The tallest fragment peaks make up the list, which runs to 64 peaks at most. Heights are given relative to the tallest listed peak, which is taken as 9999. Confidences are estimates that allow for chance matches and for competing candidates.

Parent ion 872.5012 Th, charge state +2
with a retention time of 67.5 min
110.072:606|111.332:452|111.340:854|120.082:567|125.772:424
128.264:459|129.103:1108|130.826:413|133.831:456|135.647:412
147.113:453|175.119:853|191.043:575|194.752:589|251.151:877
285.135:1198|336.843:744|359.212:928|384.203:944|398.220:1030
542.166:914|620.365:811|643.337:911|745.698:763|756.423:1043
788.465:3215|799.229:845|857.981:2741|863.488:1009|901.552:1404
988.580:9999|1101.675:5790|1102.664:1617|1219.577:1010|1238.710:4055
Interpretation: MKVFHLSLSQSVVLR (prob. 98%)
Chemical formula: C79H134N22O20S
Share of listed intensity explained: 69%
Cleavages seen: 7 of 14
Source protein: U6 snRNA phosphodiesterase 1 (USB1, Q9BQ65)
Residues: 116-130
Protein's organism: Homo sapiens
Stretches of unproven order: M1-V3, S9-L14
Peak assignments: {"y1 +R": 175.119, "y7": 788.465, "y8 +L": 901.552, "y9 +S": 988.580, "y10 +L": 1101.675, "y11 +H": 1238.710, "b3 +MKV": 359.212, "b5 +FH": 643.337, "b6 +L": 756.423, "precursor-H2O^2": 863.488, "int HL": 251.151, "int FH": 285.135, "int VFH": 384.203, "int FHL": 398.220, "immonium H": 110.072, "immonium F": 120.082}

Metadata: Source species: Homo sapiens. Protein cleavage by trypsin. Fragmentation was carried out by HCD.